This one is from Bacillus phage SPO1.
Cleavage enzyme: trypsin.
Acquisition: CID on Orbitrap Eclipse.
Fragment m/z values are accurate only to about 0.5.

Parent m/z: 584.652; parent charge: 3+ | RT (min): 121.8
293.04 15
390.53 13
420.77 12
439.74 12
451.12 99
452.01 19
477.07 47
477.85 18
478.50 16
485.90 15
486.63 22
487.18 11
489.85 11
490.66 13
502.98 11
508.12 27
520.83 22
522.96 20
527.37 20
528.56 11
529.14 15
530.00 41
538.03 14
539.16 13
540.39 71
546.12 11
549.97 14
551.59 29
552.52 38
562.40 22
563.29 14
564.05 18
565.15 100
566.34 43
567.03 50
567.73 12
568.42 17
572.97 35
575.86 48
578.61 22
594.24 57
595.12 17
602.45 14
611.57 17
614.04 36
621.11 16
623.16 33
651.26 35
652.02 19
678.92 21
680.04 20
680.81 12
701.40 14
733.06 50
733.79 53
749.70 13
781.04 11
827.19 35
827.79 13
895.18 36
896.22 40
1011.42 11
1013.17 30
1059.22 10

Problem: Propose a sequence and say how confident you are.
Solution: (tmtpro)-FNITDYENK(tmtpro) 99%

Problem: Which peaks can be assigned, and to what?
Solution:
| m/z | ion |
|---|---|
| 565.15 | y2 |
| 451.12 | y1 |
| 594.24 | b7 2+ or y7 2+ |
| 566.34 | y2 13C |
| 530.00 | b6 2+ |
| 895.18 | b5 |
| 651.26 | a3 or b8 2+ |
| 486.63 | y5 2+ |
| 520.83 | b6-H2O 2+ |
| 578.61 | p-H2O 3+ |
| 390.53 | b4 2+ |

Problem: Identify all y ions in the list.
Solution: y1, y2 and y5.